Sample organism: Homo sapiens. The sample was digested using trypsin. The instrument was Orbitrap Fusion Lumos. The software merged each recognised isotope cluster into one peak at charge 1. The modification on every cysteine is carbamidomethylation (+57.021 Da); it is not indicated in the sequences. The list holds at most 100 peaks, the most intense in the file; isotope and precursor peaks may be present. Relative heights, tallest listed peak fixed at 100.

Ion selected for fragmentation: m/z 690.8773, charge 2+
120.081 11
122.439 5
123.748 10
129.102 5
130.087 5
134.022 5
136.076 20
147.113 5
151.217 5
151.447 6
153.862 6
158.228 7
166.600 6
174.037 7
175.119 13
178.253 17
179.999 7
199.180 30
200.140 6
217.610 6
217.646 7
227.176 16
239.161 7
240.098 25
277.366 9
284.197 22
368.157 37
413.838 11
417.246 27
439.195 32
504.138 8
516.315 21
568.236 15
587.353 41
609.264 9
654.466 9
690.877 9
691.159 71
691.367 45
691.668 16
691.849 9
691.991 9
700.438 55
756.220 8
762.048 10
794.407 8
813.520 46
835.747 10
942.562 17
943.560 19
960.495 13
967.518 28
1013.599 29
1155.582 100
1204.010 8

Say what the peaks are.
- 175.119: y1 +R
- 417.246: y3 +IE
- 516.315: y4 +V
- 587.353: y5 +A
- 700.438: y6 +L
- 813.520: y7 +L
- 942.562: y8 +E
- 1013.599: y9 +A
- 240.098: b2 +[Gln->pyro-Glu]-QQ
- 368.157: b3 +Q
- 439.195: b4 +A
- 568.236: b5 +E
- 794.407: b7 +LL
- 690.877: precursor²⁺
- 199.180: int LL-CO
- 227.176: int LL
- 284.197: int LAV
- 943.560: y8 isotope

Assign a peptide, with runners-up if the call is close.
[Gln->pyro-Glu]-QQQAELLAVIER (high, 99%)

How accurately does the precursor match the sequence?
Computed m/z 690.8777, giving -0.6 ppm error.

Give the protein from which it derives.
GTPase IMAP family member 5 (GIMAP5, Q96F15), residues 198 to 209.

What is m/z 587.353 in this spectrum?
m/z 587.353: y5, the last 5 residues (AVIER), charge 1+.